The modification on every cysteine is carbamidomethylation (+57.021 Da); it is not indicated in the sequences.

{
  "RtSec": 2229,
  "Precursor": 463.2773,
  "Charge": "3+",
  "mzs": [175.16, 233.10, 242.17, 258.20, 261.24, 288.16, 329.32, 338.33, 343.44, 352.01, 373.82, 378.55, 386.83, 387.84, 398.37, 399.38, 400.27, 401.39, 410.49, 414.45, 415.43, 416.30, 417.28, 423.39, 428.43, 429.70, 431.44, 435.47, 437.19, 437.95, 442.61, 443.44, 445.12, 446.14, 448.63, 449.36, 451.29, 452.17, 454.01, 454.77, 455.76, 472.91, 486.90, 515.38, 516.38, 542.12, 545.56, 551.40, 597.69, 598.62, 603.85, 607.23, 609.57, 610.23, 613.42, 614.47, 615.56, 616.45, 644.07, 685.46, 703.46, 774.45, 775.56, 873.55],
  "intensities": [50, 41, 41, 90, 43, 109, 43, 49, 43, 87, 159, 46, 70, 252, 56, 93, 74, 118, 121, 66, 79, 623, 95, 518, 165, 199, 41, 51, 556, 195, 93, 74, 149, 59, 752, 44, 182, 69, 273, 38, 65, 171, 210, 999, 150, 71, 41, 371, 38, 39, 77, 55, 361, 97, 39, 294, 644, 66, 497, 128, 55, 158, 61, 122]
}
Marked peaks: y1 (175.16); y4++ (258.20); y2 (288.16); b7++ (387.84); y3-H2O (398.37); y3 (416.30); y3 M+1 (417.28); b8-H2O++ (428.43); y11+++ (429.70); b8++ (437.19); b9++ (486.90); y4 (515.38); y4 M+1 (516.38); y5 (614.47); y10++ (615.56); y11++ (644.07); y6 (685.46); b6 (703.46); b7 (774.45); b7 M+1 (775.56); b8 (873.55)
Hits:
1. TGKRPYAVVQLR, probability 0.99
PTMs: none; Formula: C62H106N20O16; Calculated mass: 1386.8096 Da; Mass error: +0.4 ppm; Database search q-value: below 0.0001; Protein match: Methylenetetrahydrofolate--tRNA-(uracil-5-)-methyltransferase TrmFO (trmFO, A6QGF1); Location: 254-265; Precursor neutral mass: 1386.810 Da; Residues whose order the peaks leave open: K3-Y6

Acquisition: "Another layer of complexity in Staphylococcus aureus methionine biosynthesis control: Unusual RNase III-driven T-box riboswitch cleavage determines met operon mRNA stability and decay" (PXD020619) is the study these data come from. The biological source of the sample is Staphylococcus aureus subsp. aureus str. Newman. Protease: trypsin. Fragment ions were generated by CID. The fragment scans are low resolution (about ±0.5 m/z).